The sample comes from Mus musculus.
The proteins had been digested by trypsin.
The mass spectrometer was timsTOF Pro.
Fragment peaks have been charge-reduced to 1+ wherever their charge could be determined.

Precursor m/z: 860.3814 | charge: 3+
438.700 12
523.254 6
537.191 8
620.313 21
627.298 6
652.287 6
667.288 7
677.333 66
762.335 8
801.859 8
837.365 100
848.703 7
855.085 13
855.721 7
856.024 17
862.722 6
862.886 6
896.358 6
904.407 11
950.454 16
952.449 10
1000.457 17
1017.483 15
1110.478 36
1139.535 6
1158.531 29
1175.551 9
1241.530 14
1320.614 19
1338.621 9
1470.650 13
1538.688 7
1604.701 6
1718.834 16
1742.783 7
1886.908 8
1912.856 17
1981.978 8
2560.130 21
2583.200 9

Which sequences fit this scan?
QMEC[Carbamidomethyl]KNLIGTYMC[Carbamidomethyl]IC[Carbamidomethyl]GPGYQR
Match confidence: secure, 99%

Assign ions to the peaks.
837.365 -> y7, 677.333 -> y6, 1110.478 -> y9, 1158.531 -> b10-NH3, 620.313 -> y5, 1320.614 -> b11-H2O, 1000.457 -> b8-NH3, 950.454 -> y8, 1017.483 -> b8, 1241.530 -> y10, 904.407 -> b7, 1175.551 -> b10, 1338.621 -> b11, 1742.783 -> b14, 523.254 -> y4, 862.886 -> b14-H2O++

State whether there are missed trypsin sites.
Count: 1. Location: after K5.

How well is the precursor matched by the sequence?
Compared with the calculated m/z (860.3826), the error amounts to -1.4 ppm.

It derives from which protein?
Fibrillin-1 (Fbn1, Q61554), residues 2264 to 2284.

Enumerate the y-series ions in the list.
y4, y5, y6, y7, y8, y9 and y10.